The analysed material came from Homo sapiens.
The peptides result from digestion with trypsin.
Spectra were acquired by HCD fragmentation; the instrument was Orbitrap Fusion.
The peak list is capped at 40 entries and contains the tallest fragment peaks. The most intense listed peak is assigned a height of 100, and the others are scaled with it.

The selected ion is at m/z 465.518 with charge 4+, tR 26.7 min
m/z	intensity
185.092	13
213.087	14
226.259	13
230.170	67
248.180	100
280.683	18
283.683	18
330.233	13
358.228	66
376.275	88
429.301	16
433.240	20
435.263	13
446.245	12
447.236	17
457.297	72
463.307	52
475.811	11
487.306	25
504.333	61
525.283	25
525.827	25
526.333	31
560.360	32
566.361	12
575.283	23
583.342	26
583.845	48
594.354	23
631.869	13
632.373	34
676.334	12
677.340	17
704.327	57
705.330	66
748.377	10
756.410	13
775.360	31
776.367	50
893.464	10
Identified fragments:
cleaved tag	230.170
y3(2+)	280.683
y1	376.275
y10(3+)	435.263
b7(2+)	447.236
y2	463.307
b9(2+)	525.283
y3	560.360
b6	756.410
b7	893.464
Top hit: [TMT6plex]-AN[Ammonia-loss]GTTVHVGIHPSK[TMT6plex] - likely, 65%